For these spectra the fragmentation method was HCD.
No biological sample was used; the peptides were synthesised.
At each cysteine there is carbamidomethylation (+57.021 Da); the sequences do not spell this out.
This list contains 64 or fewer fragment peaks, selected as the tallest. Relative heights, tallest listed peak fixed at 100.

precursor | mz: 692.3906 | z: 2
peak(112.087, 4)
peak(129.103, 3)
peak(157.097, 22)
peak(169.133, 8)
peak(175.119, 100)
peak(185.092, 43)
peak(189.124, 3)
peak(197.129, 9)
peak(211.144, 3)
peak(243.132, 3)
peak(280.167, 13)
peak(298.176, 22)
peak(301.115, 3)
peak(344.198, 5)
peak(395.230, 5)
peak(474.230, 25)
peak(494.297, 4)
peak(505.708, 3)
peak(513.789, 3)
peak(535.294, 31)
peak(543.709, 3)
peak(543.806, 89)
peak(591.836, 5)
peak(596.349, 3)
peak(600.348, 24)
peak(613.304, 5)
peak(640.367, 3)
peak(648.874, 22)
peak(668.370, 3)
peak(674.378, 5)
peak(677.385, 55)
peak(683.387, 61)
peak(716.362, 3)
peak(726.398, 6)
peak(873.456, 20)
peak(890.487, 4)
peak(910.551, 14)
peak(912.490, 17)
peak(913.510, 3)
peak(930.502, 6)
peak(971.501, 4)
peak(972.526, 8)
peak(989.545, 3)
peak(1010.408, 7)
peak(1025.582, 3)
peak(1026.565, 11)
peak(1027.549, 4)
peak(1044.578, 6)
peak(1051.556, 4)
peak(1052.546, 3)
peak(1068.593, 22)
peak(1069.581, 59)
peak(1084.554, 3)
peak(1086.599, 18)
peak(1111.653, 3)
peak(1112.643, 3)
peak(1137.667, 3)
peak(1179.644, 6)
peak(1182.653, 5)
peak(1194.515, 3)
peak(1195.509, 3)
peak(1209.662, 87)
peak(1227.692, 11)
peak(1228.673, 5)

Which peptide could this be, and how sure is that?
SPLPVFLRPSDR
Match probability: 99%

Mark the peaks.
m/z 175.119: y1
m/z 474.230: y4
m/z 890.487: y7
m/z 989.545: y8
m/z 1086.599: y9
m/z 543.806: y9++
m/z 600.348: y10++
m/z 648.874: y11++
m/z 185.092: b2
m/z 298.176: b3
m/z 395.230: b4
m/z 494.297: b5
m/z 910.551: b8
m/z 1209.662: b11
m/z 613.304: y5-NH3
m/z 873.456: y7-NH3
m/z 972.526: y8-NH3
m/z 1068.593: y9-H2O
m/z 1069.581: y9-NH3
m/z 535.294: y9-NH3++
m/z 1182.653: y10-NH3
m/z 591.836: y10-NH3++
m/z 640.367: y11-NH3++
m/z 280.167: b3-H2O
m/z 157.097: a2
m/z 683.387: p-H2O++
m/z 169.133: int. PV-CO
m/z 197.129: int. PV
m/z 211.144: int. PL
m/z 344.198: int. PVF
m/z 112.087: R-NH3 immonium